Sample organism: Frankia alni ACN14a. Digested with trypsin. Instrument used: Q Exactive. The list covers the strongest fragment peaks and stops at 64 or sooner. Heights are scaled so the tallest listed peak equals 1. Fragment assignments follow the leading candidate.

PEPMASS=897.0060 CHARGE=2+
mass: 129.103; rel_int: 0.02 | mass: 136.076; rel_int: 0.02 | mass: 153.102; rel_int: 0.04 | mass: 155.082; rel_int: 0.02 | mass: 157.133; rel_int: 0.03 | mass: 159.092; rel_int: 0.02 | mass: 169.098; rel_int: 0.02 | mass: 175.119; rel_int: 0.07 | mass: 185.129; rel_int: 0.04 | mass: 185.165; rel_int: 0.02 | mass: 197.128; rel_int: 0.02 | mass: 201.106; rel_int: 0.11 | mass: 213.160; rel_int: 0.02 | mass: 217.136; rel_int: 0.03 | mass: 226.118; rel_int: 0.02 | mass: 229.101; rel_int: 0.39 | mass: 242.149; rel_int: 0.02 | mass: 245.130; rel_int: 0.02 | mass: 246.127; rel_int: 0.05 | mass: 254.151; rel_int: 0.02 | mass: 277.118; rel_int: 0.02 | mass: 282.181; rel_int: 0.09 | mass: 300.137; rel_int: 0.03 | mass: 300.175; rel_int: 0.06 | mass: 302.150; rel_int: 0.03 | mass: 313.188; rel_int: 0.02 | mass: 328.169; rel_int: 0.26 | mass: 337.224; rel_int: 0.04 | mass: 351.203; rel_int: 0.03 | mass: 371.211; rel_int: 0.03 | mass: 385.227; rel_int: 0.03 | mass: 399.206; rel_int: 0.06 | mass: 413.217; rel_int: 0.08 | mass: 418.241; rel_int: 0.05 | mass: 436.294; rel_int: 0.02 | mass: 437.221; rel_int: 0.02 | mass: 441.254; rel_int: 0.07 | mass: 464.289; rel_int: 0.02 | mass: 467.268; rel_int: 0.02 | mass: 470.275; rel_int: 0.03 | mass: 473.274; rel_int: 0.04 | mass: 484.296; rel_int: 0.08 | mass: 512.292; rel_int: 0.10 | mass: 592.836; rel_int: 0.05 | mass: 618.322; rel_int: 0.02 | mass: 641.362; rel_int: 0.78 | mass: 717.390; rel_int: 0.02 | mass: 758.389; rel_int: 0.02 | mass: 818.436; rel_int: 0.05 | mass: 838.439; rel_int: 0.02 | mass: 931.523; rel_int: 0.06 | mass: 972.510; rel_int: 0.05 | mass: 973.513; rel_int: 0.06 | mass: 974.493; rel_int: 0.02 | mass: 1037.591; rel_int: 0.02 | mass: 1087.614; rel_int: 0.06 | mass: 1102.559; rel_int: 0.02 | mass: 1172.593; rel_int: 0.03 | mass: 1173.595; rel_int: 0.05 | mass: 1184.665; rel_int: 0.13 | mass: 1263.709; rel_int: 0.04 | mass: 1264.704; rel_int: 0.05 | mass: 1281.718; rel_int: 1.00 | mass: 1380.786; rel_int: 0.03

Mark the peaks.
155.082 is PG internal | 157.133 is a_2 | 169.098 is AP internal | 175.119 is y_1 | 185.129 is b_2 | 185.165 is VI-CO internal | 197.128 is VP internal | 201.106 is PM-CO internal | 213.160 is VI internal | 229.101 is PM internal | 254.151 is PGV internal | 282.181 is b_3 | 300.137 is APM internal | 328.169 is PMV internal | 351.203 is VPPG internal | 399.206 is APMV internal | 418.241 is y_4 | 464.289 is PPGVI internal | 484.296 is a_5 | 512.292 is b_5 | 592.836 is y_12^2 | 618.322 is y_6 | 641.362 is y_13^2 | 717.390 is y_7 | 818.436 is y_8 | 931.523 is y_9 | 1087.614 is y_11 | 1184.665 is y_12 | 1263.709 is y_13-H2O | 1264.704 is y_13-H2O iso1 | 1281.718 is y_13 | 1380.786 is y_14

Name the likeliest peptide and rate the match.
1. LAPMVPPGVITVAESGVR 0.99

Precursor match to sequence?
Taking 897.0031 as the calculated m/z, the error equals +3.2 ppm.